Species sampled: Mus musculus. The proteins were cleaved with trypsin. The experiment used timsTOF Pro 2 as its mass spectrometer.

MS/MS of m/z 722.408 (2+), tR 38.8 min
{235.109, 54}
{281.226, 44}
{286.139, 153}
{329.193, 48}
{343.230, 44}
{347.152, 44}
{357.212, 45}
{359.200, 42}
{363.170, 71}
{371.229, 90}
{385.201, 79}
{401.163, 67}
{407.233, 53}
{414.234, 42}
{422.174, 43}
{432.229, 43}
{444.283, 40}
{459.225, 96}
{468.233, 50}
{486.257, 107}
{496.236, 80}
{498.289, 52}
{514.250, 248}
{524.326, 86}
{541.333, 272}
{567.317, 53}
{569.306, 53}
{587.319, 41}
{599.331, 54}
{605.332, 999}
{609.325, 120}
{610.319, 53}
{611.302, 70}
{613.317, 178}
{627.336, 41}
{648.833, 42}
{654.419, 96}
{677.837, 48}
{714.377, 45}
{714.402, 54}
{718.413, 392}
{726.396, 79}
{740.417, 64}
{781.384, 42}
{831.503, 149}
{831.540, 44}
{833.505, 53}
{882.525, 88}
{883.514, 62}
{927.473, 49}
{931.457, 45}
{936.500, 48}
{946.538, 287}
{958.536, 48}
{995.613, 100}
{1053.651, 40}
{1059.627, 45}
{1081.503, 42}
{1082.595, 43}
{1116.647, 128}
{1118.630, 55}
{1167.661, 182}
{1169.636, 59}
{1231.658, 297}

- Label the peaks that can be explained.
  407.23 y3, 605.33 y5, 718.41 y6, 831.50 y7, 946.54 y8, 1059.63 y9, 1116.65 y10, 1231.66 y11, 385.20 b4, 498.29 b5, 613.32 b6, 726.40 b7, 343.23 y3-CH4SO, 444.28 y4-CH4SO, 541.33 y5-CH4SO, 587.32 y5-H2O, 654.42 y6-CH4SO, 882.53 y8-CH4SO, 995.61 y9-CH4SO, 1167.66 y11-CH4SO, 357.21 a4, 286.14 int IDG, 401.16 int DGLD, 459.23 int LPTM(ox)

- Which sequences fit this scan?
  1. VIDGLDLLPTM(ox)LK, probability 99%

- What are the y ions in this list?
  y3, y5, y6, y7, y8, y9, y10 and y11.

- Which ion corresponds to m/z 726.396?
  At m/z 726.396: b7, corresponding to the first 7 residues (VIDGLDL), charge 1+.

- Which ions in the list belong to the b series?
  b4, b5, b6 and b7.